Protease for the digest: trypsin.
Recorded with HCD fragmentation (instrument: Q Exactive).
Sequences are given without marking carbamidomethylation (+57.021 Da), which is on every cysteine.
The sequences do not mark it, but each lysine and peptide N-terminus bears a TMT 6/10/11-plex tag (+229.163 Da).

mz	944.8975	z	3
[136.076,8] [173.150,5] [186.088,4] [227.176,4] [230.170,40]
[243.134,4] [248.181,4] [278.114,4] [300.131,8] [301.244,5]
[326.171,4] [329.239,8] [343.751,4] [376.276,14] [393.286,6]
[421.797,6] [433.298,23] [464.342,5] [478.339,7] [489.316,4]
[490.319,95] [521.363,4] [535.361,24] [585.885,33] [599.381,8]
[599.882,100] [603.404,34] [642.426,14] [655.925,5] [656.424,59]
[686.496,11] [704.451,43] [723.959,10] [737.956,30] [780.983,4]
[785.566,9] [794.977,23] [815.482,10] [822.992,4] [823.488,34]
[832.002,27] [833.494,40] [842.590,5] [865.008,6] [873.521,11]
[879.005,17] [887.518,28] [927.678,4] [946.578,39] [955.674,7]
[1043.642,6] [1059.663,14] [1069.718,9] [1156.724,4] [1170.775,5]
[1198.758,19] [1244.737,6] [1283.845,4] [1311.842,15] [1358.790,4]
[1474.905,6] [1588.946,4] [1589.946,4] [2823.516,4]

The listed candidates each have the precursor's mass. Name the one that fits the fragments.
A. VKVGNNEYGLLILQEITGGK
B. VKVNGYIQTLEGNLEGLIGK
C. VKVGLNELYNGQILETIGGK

C. Ion matches (b and y): 13 for A, 7 for B and 31 for C.

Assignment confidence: 99%
Assigned peaks:
- imm. Y, 136.076
- internal GQ, 186.088
- internal IL, 227.176
- intact tag, 230.170
- internal EL, 243.134
- internal YN, 278.114
- internal NGQ, 300.131
- a1, 301.244
- b1, 329.239
- b2++, 343.751
- y1, 376.276
- b3++, 393.286
- b4++, 421.797
- y2, 433.298
- b5++, 478.339
- y3, 490.319
- b6++, 535.361
- b7++, 599.882
- y4, 603.404
- b8++, 656.424
- b2, 686.496
- y5, 704.451
- b9++, 737.956
- b3, 785.566
- b10++, 794.977
- y6-H2O, 815.482
- b11++, 823.488
- y6, 833.494
- b4, 842.590
- b12-NH3++, 879.005
- b12++, 887.518
- a5, 927.678
- y7, 946.578
- b5, 955.674
- y8, 1059.663
- b6, 1069.718
- b7, 1198.758
- y10, 1244.737
- a8, 1283.845
- b8, 1311.842
- y11, 1358.790
- b9, 1474.905
- b10, 1588.946
- b10 M+1, 1589.946